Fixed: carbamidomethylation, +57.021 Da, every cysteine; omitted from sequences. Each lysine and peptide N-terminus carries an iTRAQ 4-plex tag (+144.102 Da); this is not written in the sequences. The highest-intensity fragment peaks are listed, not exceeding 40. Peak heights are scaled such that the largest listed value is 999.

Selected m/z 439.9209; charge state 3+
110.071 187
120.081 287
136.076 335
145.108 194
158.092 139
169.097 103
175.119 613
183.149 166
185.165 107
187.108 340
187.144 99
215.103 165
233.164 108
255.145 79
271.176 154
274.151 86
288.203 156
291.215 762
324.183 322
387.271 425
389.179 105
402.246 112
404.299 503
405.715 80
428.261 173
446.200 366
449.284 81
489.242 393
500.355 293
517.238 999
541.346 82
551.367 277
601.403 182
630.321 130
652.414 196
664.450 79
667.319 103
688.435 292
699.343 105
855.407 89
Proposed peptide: EDGAISTIVLR (prob. 0.99)
Calculated monoisotopic mass: 1316.7422 Da | Residues whose order the peaks leave open: none
Peak assignments: 175.119 y1, 288.203 y2, 387.271 y3, 500.355 y4, 601.403 y5, 688.435 y6, 274.151 b1, 389.179 b2, 446.200 b3, 517.238 b4, 630.321 b5, 158.092 y1-NH3, 271.176 y2-NH3, 699.343 b6-H2O, 489.242 a4, 145.108 tag ion

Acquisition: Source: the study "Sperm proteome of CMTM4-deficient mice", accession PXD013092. The sample derives from Mus musculus. Proteins were cut into peptides with trypsin. Which instrument? Q Exactive.